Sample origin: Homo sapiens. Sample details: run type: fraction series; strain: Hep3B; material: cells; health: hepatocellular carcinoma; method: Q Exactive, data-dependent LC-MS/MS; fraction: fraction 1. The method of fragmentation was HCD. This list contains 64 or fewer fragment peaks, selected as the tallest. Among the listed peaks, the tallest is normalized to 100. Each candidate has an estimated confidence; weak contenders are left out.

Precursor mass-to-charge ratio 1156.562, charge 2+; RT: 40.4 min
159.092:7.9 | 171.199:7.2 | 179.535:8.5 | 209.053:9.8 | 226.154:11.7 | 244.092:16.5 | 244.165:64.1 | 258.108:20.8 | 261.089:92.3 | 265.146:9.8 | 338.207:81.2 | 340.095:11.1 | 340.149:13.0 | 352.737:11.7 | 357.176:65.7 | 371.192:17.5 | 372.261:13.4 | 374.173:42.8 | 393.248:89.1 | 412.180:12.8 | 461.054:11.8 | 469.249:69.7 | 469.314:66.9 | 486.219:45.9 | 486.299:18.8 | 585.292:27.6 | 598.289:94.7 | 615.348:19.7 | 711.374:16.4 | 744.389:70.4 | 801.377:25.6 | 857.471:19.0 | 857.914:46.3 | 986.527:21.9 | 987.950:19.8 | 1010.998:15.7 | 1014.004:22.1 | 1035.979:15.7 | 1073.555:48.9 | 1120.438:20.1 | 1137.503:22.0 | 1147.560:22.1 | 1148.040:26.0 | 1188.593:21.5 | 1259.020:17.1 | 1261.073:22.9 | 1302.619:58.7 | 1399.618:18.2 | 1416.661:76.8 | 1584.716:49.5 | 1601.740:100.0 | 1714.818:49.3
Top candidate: [Gln->pyro-Glu]-QLLMELGQNNDSEIEENKPK [0.99]
Mods: cyclisation to pyroglutamate on the N-terminus
Theoretical neutral mass: 2311.1002 Da
Share of listed intensity explained: 70%
Neutral mass: 2311.109 Da
Peak annotations:
159.092:7.9 none | 171.199:7.2 none | 179.535:8.5 none | 209.053:9.8 none | 226.154:11.7 y(2)-H2O | 244.092:16.5 internal-EN | 244.165:64.1 y(2) | 258.108:20.8 none | 261.089:92.3 internal-ME | 265.146:9.8 none | 338.207:81.2 b(3) | 340.095:11.1 none | 340.149:13.0 none | 352.737:11.7 none | 357.176:65.7 none | 371.192:17.5 none | 372.261:13.4 y(3) | 374.173:42.8 internal-LME | 393.248:89.1 none | 412.180:12.8 none | 461.054:11.8 none | 469.249:69.7 b(4) | 469.314:66.9 none | 486.219:45.9 internal-IEEN | 486.299:18.8 y(4) | 585.292:27.6 none | 598.289:94.7 b(5) | 615.348:19.7 y(5) | 711.374:16.4 b(6) | 744.389:70.4 y(6) | 801.377:25.6 y(14)^2 | 857.471:19.0 y(7) | 857.914:46.3 y(15)^2 | 986.527:21.9 y(8) | 987.950:19.8 y(17)^2 | 1010.998:15.7 none | 1014.004:22.1 none | 1035.979:15.7 y(18)-NH3^2 | 1073.555:48.9 y(9) | 1120.438:20.1 none | 1137.503:22.0 none | 1147.560:22.1 prec-H2O^2 | 1148.040:26.0 prec-NH3^2 | 1188.593:21.5 none | 1259.020:17.1 none | 1261.073:22.9 none | 1302.619:58.7 y(11) | 1399.618:18.2 y(12)-NH3 | 1416.661:76.8 y(12) | 1584.716:49.5 y(14)-NH3 | 1601.740:100.0 y(14) | 1714.818:49.3 y(15)